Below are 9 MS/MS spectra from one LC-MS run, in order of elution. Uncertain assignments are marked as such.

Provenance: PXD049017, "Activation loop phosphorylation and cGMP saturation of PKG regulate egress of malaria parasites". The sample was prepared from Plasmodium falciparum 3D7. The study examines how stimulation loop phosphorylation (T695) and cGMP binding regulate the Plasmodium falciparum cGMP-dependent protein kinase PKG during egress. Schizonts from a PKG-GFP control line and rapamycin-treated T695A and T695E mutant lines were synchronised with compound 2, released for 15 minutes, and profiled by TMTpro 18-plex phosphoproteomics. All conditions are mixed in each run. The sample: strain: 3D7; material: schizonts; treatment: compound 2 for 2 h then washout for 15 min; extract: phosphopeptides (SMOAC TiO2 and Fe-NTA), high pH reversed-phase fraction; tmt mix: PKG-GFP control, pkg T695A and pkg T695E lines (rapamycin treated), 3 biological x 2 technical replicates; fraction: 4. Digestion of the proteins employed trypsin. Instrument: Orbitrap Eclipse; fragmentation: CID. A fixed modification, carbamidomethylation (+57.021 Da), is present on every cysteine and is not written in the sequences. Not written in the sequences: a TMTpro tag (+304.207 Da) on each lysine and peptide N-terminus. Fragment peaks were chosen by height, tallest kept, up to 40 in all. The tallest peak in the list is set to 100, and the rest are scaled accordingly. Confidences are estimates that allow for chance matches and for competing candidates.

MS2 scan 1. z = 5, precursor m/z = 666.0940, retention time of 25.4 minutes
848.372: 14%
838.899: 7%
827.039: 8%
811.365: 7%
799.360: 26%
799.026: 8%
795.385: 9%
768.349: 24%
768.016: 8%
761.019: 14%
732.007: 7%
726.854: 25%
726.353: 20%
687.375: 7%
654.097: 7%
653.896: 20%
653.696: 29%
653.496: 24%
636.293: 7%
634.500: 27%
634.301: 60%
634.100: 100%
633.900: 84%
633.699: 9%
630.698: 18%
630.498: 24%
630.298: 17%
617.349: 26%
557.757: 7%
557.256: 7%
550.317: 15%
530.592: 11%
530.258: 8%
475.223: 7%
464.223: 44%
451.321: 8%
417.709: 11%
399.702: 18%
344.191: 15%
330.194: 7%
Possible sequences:
- GTSHM(+15.99)DSSSNQTSHGVIS(+79.97)ADEGRGEHSR - uncertain, 55%
- GTSHM(+15.99)DS(+79.97)SSNQTSHGVISADEGRGEHSR - outside chance, 10%
- GTSHM(+15.99)DSS(+79.97)SNQTSHGVISADEGRGEHSR - outside chance, 5%
- GTSHM(+15.99)DSSS(+79.97)NQTSHGVISADEGRGEHSR - outside chance, 5%
Ion assignments under the best match: 464.223 y8²⁺ | 726.854 y14-H3PO4²⁺ isotope | 726.353 y14-H3PO4²⁺ | 399.702 y7²⁺ | 550.317 b3 | 344.191 b4²⁺ | 417.709 b5²⁺ | 475.223 b6²⁺ | 557.757 y10²⁺ isotope | 687.375 b4 | 557.256 y10²⁺

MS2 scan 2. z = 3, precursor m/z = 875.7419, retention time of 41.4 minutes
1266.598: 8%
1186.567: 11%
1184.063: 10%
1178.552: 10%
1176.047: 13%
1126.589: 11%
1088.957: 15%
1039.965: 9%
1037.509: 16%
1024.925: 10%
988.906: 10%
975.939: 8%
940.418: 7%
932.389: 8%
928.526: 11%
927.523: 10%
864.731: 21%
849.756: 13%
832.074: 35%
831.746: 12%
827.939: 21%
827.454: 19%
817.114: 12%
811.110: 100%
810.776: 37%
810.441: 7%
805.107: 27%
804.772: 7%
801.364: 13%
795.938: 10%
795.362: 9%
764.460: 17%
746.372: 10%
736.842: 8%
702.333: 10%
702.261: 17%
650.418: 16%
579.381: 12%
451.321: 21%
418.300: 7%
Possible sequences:
- ISSESNDNNHS(+79.97)EYNAQK - favoured, 75%
- IS(+79.97)SESNDNNHSEYNAQK - outside chance, 5%
Organism: Plasmodium falciparum
Ion assignments under the best match: 451.321 y1 | 764.460 y4 | 1037.509 b7 | 650.418 y3 | 579.381 y2 | 928.526 y5 isotope | 927.523 y5 | 418.300 b1

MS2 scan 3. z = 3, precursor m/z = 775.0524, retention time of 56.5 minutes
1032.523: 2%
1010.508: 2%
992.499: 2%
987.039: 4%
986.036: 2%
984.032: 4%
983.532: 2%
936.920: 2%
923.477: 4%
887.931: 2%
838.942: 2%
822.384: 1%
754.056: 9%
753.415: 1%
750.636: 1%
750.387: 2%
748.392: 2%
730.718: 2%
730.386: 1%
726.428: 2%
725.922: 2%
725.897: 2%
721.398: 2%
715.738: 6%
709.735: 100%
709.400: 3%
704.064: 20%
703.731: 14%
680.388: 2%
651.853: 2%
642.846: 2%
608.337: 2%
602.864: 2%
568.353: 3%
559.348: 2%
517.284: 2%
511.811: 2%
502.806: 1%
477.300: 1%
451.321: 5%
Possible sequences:
- SKES(+79.97)LS(+79.97)GGENDK - uncertain, 45%
- S(+79.97)KESLS(+79.97)GGENDK - outside chance, 25%
- S(+79.97)KES(+79.97)LSGGENDK - outside chance, 15%
Ion assignments under the best match: 451.321 y1 | 923.477 y6 | 568.353 b5-H3PO4²⁺ | 651.853 b6-H3PO4²⁺ | 887.931 b11-H3PO4²⁺ | 511.811 b4-H3PO4²⁺ | 608.337 b5-H2O²⁺ | 992.499 y7-H3PO4 | 680.388 y3 | 936.920 b11²⁺ | 822.384 b9²⁺ | 477.300 b3²⁺

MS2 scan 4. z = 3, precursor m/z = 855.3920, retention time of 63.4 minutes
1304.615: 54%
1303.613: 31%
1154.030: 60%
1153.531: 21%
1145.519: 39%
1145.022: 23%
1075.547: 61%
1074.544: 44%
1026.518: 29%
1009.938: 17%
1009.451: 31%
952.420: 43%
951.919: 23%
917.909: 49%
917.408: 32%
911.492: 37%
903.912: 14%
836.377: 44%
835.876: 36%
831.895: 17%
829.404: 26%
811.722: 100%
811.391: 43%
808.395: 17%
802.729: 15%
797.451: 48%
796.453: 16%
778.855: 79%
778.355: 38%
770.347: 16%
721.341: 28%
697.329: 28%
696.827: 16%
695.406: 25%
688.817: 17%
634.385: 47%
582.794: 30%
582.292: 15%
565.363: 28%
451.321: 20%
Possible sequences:
- NYITYDNDHDNYS(+79.97)NK - secure, 99%
Monoisotopic mass: 2563.1514 Da
Precursor mass error: +1.1 ppm
Share of listed intensity explained: 35%
Organism: Plasmodium falciparum
Ion assignments: 797.451 y4-H3PO4 | 634.385 y3-H3PO4 | 836.377 y11-H3PO4²⁺ isotope | 1074.544 b6 | 778.355 b10²⁺ | 911.492 y5-H3PO4 | 835.876 y11-H3PO4²⁺ | 1303.613 b8 | 1026.518 y6-H3PO4 | 565.363 y2 | 695.406 b3 | 451.321 y1 | 796.453 b4 | 696.827 y9-H3PO4²⁺ | 582.292 y7-H3PO4²⁺

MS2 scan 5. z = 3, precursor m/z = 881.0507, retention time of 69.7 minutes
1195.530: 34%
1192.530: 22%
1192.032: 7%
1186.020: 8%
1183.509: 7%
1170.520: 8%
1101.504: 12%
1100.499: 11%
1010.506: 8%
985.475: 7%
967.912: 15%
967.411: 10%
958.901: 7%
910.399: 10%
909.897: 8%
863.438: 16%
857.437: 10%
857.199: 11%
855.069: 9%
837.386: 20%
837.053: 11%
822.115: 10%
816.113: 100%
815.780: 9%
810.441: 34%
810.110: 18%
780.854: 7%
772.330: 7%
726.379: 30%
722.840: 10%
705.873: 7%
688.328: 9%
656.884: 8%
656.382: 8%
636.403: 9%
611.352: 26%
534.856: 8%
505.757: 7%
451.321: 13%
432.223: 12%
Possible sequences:
- GQYSNMDS(+79.97)SNYFHDCK - uncertain, 40%
- GQYSNMDSS(+79.97)NYFHDCK - uncertain, 40%
- GQYSNMDSSNY(+79.97)FHDCK - outside chance, 5%
Organism: Plasmodium falciparum
Ion assignments under the best match: 726.379 y3 | 611.352 y2 | 863.438 y4 | 451.321 y1 | 432.223 y4²⁺ | 1101.504 b7 isotope | 1100.499 b7 | 1010.506 y5 | 505.757 y5²⁺ | 985.475 b6

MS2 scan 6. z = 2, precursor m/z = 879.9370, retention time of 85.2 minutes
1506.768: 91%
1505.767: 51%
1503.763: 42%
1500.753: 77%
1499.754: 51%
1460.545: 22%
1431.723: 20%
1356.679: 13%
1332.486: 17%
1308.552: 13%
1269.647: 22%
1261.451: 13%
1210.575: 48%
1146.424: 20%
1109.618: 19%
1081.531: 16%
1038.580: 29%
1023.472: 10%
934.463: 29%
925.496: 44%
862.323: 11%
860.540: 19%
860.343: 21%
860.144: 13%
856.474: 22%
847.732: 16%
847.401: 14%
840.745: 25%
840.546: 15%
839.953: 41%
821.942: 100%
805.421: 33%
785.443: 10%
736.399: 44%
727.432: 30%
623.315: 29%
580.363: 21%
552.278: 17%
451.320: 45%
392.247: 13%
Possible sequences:
- SCAIS(+79.97)EFEK - secure, 99%
Monoisotopic mass: 1757.8556 Da
Precursor mass error: +2.2 ppm
Share of listed intensity explained: 41%
Organism: Plasmodium falciparum
Ion assignments: 1210.575 b8-H3PO4 | 451.320 y1 | 925.496 y5-H3PO4 | 736.399 b4 | 805.421 b5-H3PO4 | 727.432 y3 | 623.315 b3 | 1038.580 y6-H3PO4 | 934.463 b6-H3PO4 | 1269.647 y8-H3PO4 | 856.474 y4 | 580.363 y2 | 1109.618 y7-H3PO4 | 552.278 b2 | 1081.531 b7-H3PO4 | 392.247 b1 | 1308.552 b8 | 1023.472 y5

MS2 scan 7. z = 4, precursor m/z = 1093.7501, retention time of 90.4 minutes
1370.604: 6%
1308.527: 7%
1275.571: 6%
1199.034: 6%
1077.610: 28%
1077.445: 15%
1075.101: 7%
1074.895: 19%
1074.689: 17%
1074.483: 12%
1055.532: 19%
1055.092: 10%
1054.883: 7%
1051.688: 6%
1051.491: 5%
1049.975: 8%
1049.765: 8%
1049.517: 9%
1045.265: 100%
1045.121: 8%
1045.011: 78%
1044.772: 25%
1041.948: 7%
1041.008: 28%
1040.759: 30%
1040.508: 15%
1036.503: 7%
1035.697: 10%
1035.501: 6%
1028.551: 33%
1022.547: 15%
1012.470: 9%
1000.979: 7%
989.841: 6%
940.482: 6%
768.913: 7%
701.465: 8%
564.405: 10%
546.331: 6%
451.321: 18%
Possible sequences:
- YHEYDT(+79.97)DEKNDLS(+79.97)DEVDNTNDINYHIK - uncertain, 50%
- YHEYDT(+79.97)DEKNDLSDEVDNT(+79.97)NDINYHIK - outside chance, 25%
- YHEYDT(+79.97)DEKNDLSDEVDNTNDINY(+79.97)HIK - outside chance, 5%
Ion assignments under the best match: 451.321 y1 | 564.405 y2 | 1012.470 b5 | 1049.975 b11²⁺ | 701.465 y3 | 1000.979 b11-H3PO4²⁺ | 546.331 y6²⁺

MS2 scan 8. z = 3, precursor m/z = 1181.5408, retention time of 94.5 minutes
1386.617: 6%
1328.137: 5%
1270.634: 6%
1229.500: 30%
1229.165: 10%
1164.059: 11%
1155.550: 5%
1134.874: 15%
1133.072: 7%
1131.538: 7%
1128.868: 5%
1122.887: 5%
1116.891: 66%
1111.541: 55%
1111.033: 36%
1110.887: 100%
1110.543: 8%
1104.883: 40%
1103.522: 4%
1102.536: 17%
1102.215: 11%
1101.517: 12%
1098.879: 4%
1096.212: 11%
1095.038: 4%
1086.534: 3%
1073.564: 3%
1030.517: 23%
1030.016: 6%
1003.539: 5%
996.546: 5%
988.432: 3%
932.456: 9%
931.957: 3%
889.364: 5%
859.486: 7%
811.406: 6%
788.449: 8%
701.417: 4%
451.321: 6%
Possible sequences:
- S(+79.97)NTSDVLSS(+79.97)EPVNQGFYEQHASSYK - outside chance, 30%
- SNTS(+79.97)DVLSS(+79.97)EPVNQGFYEQHASSYK - outside chance, 20%
- S(+79.97)NTSDVLS(+79.97)SEPVNQGFYEQHASSYK - outside chance, 15%
- SNT(+79.97)SDVLSS(+79.97)EPVNQGFYEQHASSYK - outside chance, 10%
Ion assignments under the best match: 1101.517 b7 | 788.449 y4 | 859.486 y5 | 1030.016 y15²⁺ | 451.321 y1 | 1386.617 b10-H3PO4 | 996.546 y6 | 1003.539 b7-H3PO4 | 889.364 b5 | 701.417 y3 | 931.957 y13²⁺ | 988.432 b6

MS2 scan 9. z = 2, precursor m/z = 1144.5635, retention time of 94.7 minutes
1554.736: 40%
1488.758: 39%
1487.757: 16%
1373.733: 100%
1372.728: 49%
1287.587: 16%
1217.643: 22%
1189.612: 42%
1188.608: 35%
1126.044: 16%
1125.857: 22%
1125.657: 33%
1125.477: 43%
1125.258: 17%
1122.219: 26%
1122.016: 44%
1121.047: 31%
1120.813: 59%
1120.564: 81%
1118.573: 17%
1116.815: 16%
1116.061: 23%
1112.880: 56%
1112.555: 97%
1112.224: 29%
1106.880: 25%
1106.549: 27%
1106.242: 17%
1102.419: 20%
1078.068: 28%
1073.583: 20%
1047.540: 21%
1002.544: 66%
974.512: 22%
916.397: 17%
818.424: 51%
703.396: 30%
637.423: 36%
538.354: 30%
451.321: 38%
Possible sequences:
- TIS(+79.97)DDGVVDSYDVSK - favoured, 70%
- T(+79.97)ISDDGVVDSYDVSK - outside chance, 25%
Organism: Plasmodium falciparum
Ion assignments under the best match: 1002.544 y6 | 818.424 b5-H3PO4 | 1372.728 y10 | 1189.612 b9-H3PO4 isotope | 451.321 y1 | 637.423 y3 | 1188.608 b9-H3PO4 | 538.354 y2 | 703.396 b4-H3PO4 | 974.512 b7-H3PO4 | 1073.583 b8-H3PO4 | 916.397 b5 | 1487.757 y11